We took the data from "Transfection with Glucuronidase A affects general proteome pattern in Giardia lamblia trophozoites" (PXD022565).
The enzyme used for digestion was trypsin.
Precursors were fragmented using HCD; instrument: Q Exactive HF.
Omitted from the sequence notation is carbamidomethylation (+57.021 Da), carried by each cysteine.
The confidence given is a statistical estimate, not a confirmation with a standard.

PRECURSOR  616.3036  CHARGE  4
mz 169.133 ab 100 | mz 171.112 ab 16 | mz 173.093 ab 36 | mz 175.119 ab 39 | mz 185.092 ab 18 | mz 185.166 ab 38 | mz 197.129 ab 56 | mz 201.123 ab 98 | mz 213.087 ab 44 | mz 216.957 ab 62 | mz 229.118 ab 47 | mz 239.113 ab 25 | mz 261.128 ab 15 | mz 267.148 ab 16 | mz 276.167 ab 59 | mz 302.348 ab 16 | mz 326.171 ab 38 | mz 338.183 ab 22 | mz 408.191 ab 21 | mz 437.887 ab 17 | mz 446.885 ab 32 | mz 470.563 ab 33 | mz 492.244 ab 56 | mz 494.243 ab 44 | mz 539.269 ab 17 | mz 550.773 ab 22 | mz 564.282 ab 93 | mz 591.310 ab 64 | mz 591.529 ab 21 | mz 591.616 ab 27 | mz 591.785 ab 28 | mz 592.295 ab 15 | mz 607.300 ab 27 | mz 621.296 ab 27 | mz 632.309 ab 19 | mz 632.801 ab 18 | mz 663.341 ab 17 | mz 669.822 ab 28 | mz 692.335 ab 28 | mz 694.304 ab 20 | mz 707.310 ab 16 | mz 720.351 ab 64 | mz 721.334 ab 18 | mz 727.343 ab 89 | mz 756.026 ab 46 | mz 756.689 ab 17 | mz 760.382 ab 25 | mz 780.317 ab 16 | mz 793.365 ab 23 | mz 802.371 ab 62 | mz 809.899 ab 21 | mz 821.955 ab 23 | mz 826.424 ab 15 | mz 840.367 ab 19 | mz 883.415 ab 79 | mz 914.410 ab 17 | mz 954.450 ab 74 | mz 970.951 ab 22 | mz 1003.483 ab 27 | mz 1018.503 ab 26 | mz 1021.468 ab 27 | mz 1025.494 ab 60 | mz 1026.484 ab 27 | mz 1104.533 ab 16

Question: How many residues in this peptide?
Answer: 22 residues long.

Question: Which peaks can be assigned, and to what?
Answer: y1 +R at 175.12, y2 +T at 276.17, y4 +SE at 492.24, y5 +V at 591.31, y6 +E at 720.35, y7 +Y at 883.42, y8 +A at 954.45, y9 +A at 1025.49, y11^2+ +TH at 632.31, y14^2+ +PQD at 802.37, y16^2+ +SH at 914.41, y17^2+ +L at 970.95, y20^3+ +PDI at 756.03, b2 +VP at 197.13, y14-H2O^2+ at 793.37, y18-H2O^2+ at 1018.50, b11-NH3^2+ at 591.79, a2 at 169.13, internal PDI at 326.17, internal LSH at 338.18

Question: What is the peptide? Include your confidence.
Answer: VPPDILSHPQDTHAAYEVSETR 0.99

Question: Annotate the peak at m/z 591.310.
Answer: The ion at m/z 591.310 is y5, corresponding to the last 5 residues (VSETR), charge 1+.

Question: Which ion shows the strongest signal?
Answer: m/z 169.133 is identified as a2, representing the first 2 residues (VP), charge 1+, minus CO.